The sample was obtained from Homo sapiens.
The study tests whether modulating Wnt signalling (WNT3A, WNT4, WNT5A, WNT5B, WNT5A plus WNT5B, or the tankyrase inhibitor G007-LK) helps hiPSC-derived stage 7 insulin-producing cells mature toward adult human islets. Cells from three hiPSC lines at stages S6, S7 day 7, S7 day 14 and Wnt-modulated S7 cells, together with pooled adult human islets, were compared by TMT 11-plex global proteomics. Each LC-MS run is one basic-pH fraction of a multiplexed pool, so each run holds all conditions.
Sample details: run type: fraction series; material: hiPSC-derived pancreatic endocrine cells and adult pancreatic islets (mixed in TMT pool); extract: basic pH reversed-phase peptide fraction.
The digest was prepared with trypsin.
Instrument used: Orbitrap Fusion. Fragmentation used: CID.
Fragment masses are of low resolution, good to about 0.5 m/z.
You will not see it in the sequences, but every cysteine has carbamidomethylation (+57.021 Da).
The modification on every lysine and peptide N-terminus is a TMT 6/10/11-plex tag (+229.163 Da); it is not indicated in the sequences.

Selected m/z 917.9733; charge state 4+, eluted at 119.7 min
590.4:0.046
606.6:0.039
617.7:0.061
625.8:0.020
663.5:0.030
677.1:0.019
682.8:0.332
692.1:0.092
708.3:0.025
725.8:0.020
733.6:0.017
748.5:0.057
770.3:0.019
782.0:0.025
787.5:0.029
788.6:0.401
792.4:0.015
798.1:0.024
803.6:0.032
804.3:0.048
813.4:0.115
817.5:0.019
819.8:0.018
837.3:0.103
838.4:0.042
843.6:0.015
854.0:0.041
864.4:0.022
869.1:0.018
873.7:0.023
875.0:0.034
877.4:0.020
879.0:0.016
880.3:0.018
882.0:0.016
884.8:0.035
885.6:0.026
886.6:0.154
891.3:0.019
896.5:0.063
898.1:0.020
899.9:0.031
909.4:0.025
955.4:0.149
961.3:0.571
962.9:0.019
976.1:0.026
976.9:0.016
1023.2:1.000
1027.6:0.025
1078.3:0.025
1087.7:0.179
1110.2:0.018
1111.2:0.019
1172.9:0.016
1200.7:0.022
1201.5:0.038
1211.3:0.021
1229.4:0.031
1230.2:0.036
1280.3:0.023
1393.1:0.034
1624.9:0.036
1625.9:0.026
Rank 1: TASTPTPPQTGGGLEPQAN(-nh3)GETPQVAVIVRPDDR
Conf.: 35%
Measured neutral mass: 3667.864 Da
Peak assignments:
b4: 590.4
y12++ or y19+++: 682.8
b13++: 692.1
b6: 788.6
y14++: 798.1
b15++: 813.4
y16++: 875.0
y28-H2O+++: 955.4
b18++ or y28+++: 961.3
y19++: 1023.2
y20++: 1087.7
y25++: 1280.3
b15: 1624.9
b15 isotope: 1625.9